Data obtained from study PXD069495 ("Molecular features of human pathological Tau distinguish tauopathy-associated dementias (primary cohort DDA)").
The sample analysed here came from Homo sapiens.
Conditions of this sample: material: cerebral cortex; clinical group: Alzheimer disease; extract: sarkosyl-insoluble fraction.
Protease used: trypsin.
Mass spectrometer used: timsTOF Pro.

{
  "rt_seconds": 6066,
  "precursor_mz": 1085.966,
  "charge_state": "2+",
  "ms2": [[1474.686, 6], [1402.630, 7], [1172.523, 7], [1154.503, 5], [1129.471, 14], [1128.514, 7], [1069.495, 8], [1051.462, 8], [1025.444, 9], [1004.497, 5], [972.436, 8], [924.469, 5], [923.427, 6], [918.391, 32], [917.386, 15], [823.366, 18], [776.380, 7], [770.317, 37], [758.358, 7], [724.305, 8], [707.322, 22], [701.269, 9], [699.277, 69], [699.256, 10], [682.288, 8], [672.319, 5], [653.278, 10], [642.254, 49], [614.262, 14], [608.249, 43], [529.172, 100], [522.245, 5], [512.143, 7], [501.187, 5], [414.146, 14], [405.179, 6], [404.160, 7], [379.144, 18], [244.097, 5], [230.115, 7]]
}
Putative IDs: {"(pyro)-QC(pam)QDLGAFTESMVVFGC(pam)PN": 0.99}
Mods: cyclisation to pyroglutamate on the N-terminus, propionamide on C2 and propionamide on C17 | Monoisotopic mass: 2169.9169 Da | Bonds covered: 10 of 18 | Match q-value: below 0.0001 | Protein match: Complement C3 (C3, P01024) | Organism: Homo sapiens | Measured neutral mass: 2169.917 Da | Residues whose order the peaks leave open: Q1-Q3, T9-V13, F15-G16, P18-N19
Peaks accounted for: 230.115 is y2+, 379.144 is int(FGC(pam)), 404.160 is y3+, 414.146 is b3+, 512.143 is b4-NH3+, 529.172 is b4+, 608.249 is y5+, 614.262 is a5+, 642.254 is b5+, 699.277 is b6+, 707.322 is y6+, 770.317 is b7+, 917.386 is b8+, 1129.471 is b10-H2O+